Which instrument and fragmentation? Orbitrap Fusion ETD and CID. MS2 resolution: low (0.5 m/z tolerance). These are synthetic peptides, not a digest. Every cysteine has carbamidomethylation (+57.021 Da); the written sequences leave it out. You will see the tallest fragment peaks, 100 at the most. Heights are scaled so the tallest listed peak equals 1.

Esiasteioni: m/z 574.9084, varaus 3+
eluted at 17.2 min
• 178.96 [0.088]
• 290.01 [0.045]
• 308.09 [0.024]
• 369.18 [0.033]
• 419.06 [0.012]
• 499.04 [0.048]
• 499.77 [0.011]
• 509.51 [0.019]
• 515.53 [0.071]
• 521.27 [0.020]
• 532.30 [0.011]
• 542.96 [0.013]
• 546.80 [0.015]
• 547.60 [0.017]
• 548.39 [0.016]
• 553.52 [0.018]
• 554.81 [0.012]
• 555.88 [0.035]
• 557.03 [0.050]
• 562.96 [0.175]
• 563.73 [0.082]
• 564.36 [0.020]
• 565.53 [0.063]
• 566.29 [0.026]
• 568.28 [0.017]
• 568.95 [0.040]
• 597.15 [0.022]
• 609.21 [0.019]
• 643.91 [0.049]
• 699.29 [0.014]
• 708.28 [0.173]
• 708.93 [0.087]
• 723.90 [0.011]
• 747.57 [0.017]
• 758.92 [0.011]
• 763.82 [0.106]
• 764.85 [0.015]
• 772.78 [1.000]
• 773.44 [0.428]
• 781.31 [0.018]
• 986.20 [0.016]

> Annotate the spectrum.
b_13++ = 772.78 | b_12++ = 708.28 | b_13-H2O++ = 763.82 | y_1 = 178.96 | b_11++ = 643.91 | b_9++ = 499.04 | y_2-H2O = 290.01 | parent-H2O+++ = 568.95 | b_7++ = 369.18 | y_2 = 308.09 | y_4 = 597.15

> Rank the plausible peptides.
* ALHTADKPYECEEC: fairly high, 85%
* anything else: very low, 15%

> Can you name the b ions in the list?
b7, b9, b11, b12 and b13.